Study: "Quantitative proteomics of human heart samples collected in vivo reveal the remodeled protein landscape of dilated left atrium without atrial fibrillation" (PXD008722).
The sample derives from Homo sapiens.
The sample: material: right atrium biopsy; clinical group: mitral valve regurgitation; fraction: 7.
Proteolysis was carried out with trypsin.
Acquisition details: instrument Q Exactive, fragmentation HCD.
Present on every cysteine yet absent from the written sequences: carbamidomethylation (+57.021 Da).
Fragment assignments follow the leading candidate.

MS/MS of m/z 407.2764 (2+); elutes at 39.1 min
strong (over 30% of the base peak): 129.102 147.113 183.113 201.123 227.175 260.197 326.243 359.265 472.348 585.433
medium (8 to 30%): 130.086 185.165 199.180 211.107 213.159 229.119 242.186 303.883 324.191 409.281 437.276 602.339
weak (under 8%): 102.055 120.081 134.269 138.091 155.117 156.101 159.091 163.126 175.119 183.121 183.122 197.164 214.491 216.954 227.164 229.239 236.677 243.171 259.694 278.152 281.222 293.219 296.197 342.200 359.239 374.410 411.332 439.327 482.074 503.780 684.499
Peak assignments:
ion	m/z
a1	102.055
y1-H2O	129.102
y1-NH3	130.086
y1	147.113
internal VL-CO	185.165
internal LL-CO	199.180
a2	201.123
b2-H2O	211.107
internal VL	213.159
internal LL	227.175
b2	229.119
y4++	236.677
y2-H2O	242.186
y2-NH3	243.171
y2	260.197
y5++	293.219
b3-H2O	324.191
internal VLL	326.243
b3	342.200
y3	359.265
b4-H2O	437.276
internal LLVL	439.327
y4	472.348
y5	585.433
y6	684.499
Likeliest peptide: EVLLVLK - confident
Mods: none; Chemical formula: C39H72N8O10; Monoisotopic mass: 812.5371 Da; Precursor mass error: +1.4 ppm; Cleavages seen: 6 of 6; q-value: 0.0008; Taxon: Homo sapiens; Measured neutral mass: 812.538 Da; Order not fixed by the main ion series: none